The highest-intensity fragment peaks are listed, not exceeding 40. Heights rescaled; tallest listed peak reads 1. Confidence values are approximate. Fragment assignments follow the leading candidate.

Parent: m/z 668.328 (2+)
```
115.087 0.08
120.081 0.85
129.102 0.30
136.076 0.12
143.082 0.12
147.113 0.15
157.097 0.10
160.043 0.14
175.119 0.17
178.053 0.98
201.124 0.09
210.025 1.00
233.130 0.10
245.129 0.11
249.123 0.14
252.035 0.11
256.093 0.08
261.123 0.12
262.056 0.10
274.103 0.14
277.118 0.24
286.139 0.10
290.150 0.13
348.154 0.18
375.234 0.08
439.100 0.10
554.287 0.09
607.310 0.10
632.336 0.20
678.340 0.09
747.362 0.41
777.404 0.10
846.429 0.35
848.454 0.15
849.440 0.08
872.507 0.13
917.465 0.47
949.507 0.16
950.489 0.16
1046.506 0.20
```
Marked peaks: 175.119 = y1 +R, 375.234 = y3 +TV, 632.336 = y5 +QE, 747.362 = y6 +D, 846.429 = y7 +V, 917.465 = y8 +A, 1046.506 = y9 +E, 143.082 = b2 +AA, 290.150 = b3 +F, 115.087 = a2, 286.139 = int AVD, 348.154 = int AFE, 120.081 = imm(F)
Potential peptides:
1. AAFEAVDQETVR, firm, 99%
Mods: none
Chemical formula: C57H90N16O21
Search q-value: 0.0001

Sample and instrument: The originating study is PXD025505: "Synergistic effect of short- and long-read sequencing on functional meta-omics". The study compares short-read, long-read and hybrid metagenomic assemblies for gene and protein prediction. For one human fecal sample from a healthy volunteer, metatranscriptomic and metaproteomic data were used to check the metagenome-based protein predictions. The single metaproteomic run is searched against the predicted protein databases. Recorded for this sample: organism: human gut metagenome; material: feces; clinical group: healthy; extract: protein fraction from sequential DNA/RNA/protein extraction, in-gel tryptic digest. Proteolytic enzyme: trypsin. The data come from Q Exactive HF.